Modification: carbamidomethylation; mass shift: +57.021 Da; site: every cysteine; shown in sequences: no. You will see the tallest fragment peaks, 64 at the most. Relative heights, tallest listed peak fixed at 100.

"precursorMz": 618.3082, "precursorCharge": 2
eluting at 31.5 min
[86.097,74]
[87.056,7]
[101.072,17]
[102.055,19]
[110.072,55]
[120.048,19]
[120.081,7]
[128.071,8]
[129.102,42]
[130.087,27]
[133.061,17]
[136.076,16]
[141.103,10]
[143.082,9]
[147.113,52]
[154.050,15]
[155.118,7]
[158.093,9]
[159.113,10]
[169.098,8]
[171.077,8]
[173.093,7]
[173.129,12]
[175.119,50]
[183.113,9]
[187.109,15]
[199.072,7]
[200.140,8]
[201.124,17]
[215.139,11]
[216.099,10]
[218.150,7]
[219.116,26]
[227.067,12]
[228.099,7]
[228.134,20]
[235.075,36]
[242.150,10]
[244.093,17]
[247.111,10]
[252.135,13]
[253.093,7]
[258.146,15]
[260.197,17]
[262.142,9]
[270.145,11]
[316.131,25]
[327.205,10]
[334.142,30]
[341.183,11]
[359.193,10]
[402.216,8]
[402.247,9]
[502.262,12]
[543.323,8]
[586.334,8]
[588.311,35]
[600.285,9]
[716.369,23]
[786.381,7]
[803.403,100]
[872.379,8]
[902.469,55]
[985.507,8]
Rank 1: VSM[Oxidation]VSQGENIR, probability 99%
Bonds covered: 7 of 10
Source protein: Gelsolin-like protein 1 (gsnl-1, Q21253)
Position in protein: 265-275
Residues whose order the peaks leave open: V1-S2, G7-E8, N9-I10
Fragment assignments: immonium L/I at 86.097 | immonium N at 87.056 | immonium Q at 101.072 | immonium E at 102.055 | y1-NH3 at 158.093 | a2 at 159.113 | b2-H2O at 169.098 | y1 at 175.119 | b2 at 187.109 | b3-CH4SO at 270.145 | b3-H2O at 316.131 | b3 at 334.142 | y3 at 402.247 | y5 at 588.311 | y6 at 716.369 | y7-NH3 at 786.381 | y7 at 803.403 | y8 at 902.469 | y9-CH4SO at 985.507

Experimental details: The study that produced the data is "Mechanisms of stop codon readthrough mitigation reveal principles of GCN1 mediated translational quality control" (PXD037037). Species in the dataset: Caenorhabditis elegans and Homo sapiens. Digest: trypsin. MS/MS on Q Exactive HF, fragmentation by HCD.